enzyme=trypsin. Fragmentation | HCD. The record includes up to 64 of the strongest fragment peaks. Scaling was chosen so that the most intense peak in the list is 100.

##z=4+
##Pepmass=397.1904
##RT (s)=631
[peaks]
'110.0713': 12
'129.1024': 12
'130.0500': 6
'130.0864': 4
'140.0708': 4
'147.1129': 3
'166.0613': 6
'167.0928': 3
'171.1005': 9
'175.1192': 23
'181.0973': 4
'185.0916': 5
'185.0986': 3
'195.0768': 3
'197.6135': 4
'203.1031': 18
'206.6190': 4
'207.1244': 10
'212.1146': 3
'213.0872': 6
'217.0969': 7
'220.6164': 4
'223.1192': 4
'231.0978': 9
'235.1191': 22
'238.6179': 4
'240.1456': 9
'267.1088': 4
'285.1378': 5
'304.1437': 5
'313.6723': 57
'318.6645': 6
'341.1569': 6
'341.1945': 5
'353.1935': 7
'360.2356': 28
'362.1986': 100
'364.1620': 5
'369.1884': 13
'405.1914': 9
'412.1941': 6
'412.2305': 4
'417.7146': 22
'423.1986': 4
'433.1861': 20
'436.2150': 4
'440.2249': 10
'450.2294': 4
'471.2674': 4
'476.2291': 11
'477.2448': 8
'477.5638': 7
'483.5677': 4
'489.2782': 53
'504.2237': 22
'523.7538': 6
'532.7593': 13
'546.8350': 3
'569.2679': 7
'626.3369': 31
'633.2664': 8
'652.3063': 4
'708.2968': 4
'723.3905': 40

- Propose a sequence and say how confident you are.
  M(ox)REAETEPHEGKR, 0.99

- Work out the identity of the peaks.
  175.1192: y1 +R | 360.2356: y3 +GK | 489.2782: y4 +E | 626.3369: y5 +H | 313.6723: y5(2+) | 723.3905: y6 +P | 362.1986: y6(2+) | 477.2448: y8(2+) +TE | 304.1437: b2 +M(ox)R | 433.1861: b3 +E | 217.0969: b3(2+) | 504.2237: b4 +A | 633.2664: b5 +E | 471.2674: y4-H2O | 353.1935: y6-H2O(2+) | 417.7146: y7-H2O(2+) | 532.7593: y9-H2O(2+) | 240.1456: b2-CH4SO | 369.1884: b3-CH4SO | 440.2249: b4-CH4SO | 569.2679: b5-CH4SO | 405.1914: a3 | 476.2291: a4 | 203.1031: int(ET-CO) | 207.1244: int(PH-CO) | 213.0872: int(ET-H2O) | 231.0978: int(ET) | 235.1191: int(PH) | 267.1088: int(HE) | 364.1620: int(EPH) | 110.0713: imm(H)